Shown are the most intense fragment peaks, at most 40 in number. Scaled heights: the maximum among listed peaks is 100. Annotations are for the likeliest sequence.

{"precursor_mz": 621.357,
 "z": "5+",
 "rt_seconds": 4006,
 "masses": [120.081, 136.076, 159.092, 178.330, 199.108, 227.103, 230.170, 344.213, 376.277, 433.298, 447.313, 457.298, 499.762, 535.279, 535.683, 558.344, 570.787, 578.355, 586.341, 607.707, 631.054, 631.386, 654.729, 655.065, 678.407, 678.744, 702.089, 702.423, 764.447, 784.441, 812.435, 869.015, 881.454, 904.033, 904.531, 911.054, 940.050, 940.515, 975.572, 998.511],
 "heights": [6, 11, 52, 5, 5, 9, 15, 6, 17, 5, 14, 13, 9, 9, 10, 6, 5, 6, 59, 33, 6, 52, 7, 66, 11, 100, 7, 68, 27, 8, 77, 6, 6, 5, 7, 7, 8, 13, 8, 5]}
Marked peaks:
159.092  imm. W
199.108  int(EP-CO)
227.103  int(EP)
230.170  whole tag
344.213  b1
376.277  y1
433.298  y2
457.298  b2
535.683  y8^3+
558.344  a3
586.341  b3
607.707  y10^3+
631.386  y11^3+
655.065  y12^3+
678.744  y13^3+
702.423  y14^3+
764.447  y15^3+
784.441  a5
812.435  b5
911.054  y10^2+
998.511  b6
Ranked matches:
- [+229.1629]-NLEPEWAAAASEVK[+229.1629]EQTK[+229.1629]GK[+229.1629] [0.99]
Chemical formula: C127[13C]16H232N30[15N]4O41 | Theoretical neutral mass: 3101.7532 Da | Explained intensity: 81% | Protein: Protein disulfide-isomerase A6 (PDIA6, Q15084) | Protein positions: 195-214 | Taxon: Homo sapiens | Precursor neutral mass: 3101.749 Da | Stretches of unproven order: P4-E5, S11-E12, V13-K18

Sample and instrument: The sample originates from Homo sapiens. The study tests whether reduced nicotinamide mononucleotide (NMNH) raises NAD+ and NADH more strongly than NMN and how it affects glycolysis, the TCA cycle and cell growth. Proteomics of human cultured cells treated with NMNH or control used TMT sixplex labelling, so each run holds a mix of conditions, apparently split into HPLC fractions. Sample details: material: cultured cells. The digest was prepared with trypsin. Fragmentation by HCD; spectra measured on Orbitrap Fusion Lumos.